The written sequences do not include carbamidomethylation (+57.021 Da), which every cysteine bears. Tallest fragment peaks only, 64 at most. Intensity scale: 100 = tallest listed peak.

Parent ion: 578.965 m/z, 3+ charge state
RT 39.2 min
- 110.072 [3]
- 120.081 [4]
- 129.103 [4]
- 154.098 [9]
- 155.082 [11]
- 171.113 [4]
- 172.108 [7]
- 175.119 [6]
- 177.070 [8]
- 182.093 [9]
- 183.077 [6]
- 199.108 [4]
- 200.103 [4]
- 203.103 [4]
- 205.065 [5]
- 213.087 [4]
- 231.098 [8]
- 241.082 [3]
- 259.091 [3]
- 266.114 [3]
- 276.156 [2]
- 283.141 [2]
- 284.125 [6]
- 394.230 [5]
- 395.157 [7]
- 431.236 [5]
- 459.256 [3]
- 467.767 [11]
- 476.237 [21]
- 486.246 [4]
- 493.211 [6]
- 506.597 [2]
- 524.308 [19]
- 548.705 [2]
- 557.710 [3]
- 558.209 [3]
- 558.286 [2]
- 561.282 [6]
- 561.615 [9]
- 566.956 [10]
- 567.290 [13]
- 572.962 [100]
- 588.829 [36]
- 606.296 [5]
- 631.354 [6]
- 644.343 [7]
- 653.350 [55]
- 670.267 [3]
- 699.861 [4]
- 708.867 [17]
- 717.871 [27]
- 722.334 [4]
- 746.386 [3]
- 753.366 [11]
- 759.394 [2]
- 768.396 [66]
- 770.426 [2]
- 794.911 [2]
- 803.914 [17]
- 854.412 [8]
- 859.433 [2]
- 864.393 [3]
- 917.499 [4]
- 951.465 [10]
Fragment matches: 572.962 (parent-H2O^3), 768.396 (y12^2), 653.350 (y10^2), 588.829 (y9^2), 717.871 (y11^2), 524.308 (y8^2), 803.914 (y13^2), 708.867 (y11-H2O^2), 467.767 (y7^2), 182.093 (b2-H2O), 231.098 (internal TE), 172.108 (a2), 644.343 (y10-H2O^2), 183.077 (b2-NH3), 631.354 (y5), 284.125 (b3-NH3), 175.119 (y1), 394.230 (y6^2), 431.236 (y3), 917.499 (y7-NH3), 203.103 (internal TE-CO), 200.103 (b2), 120.081 (F immonium), 213.087 (internal TE-H2O), 259.091 (internal EE), 241.082 (internal EE-H2O), 670.267 (b6-H2O), 459.256 (y7-NH3^2), 759.394 (y12-H2O^2), 770.426 (y6-NH3), 283.141 (b3-H2O), 794.911 (y13-H2O^2)
Interpretation: QATEEELFRSLQQR (99%)
Elemental formula: C73H119N23O26; Share of listed intensity explained: 70%; Bond coverage: 11 of 13; From protein: Probable imidazolonepropionase (AMDHD1, Q96NU7); Protein positions: 128-141; Taxon: Homo sapiens; Neutral mass: 1733.873 Da; Residues whose order the peaks leave open: S10-L11

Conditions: Species sampled: Homo sapiens. Enzyme used for proteolysis: trypsin. Ions fragmented via HCD.